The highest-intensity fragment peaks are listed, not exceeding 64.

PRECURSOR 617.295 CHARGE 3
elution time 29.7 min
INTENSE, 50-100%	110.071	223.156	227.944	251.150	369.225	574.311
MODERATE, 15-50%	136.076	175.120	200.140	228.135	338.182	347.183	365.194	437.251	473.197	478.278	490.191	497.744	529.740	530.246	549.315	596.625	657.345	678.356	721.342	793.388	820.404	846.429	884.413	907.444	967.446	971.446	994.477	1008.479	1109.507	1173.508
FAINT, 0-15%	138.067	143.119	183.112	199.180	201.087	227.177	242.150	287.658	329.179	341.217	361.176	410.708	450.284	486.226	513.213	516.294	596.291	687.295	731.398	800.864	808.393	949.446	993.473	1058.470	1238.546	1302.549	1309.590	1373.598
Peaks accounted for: y1 +R = 175.120, y2 +Y = 338.182, y3 +V = 437.251, y4 +H = 574.311, y4(2+) = 287.658, y5 +M[+15.9949] = 721.342, y5(2+) = 361.176, y6 +Y = 884.413, y7 +S = 971.446, y7(2+) = 486.226, y8 +S = 1058.470, y8(2+) = 529.740, b2 +HL = 251.150, b3 +N = 365.194, b4 +L = 478.278, b5 +A = 549.315, b6 +E = 678.356, y5-CH4SO = 657.345, y5-CH4SO(2+) = 329.179, y7-CH4SO = 907.444, y8-CH4SO = 994.477, y8-CH4SO(2+) = 497.744, b3-H2O = 347.183, b9-NH3 = 949.446, a2 = 223.156, a4 = 450.284, internal LN-CO = 200.140, internal AE = 201.087, internal LN = 228.135, internal LNL = 341.217, imm. H = 110.071, imm. Y = 136.076, y8(2+)+i = 530.246
Match: HLNLAENSSYM[+15.9949]HVYR (firm)
Modified residues: oxidation on M11 | Chemical formula: C80H120N24O25S | Share of listed intensity explained: 63% | Backbone bonds with an ion: 13 of 14 | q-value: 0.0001 | Neutral mass: 1848.863 Da | Order not fixed by the main ion series: H1-L2

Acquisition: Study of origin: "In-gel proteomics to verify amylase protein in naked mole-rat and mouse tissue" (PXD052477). The study covers Mus musculus and Heterocephalus glaber. Recorded for this sample: extract: in-gel tryptic digest. Proteolysis was carried out with trypsin. The spectra come from Orbitrap Exploris 480, and fragmentation was by HCD.